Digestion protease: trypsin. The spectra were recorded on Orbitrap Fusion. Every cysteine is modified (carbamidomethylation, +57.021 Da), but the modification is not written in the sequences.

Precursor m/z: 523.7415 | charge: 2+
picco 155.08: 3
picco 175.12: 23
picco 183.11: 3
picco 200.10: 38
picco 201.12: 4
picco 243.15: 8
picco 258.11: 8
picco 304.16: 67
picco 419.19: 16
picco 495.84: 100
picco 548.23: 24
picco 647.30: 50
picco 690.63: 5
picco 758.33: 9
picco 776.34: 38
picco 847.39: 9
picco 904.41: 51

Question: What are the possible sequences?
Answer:
#1 AAGAEVEDER 99%

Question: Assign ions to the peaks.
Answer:
y1 175.12
b3 200.10
int. GAE 258.11
y2 304.16
y3 419.19
y4 548.23
y5 647.30
y6-18 758.33
y6 776.34
y7 847.39
y8 904.41

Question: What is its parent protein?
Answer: Methyltransferase (SPO2108, Q5LRL7, Ruegeria pomeroyi), residues 78 to 87.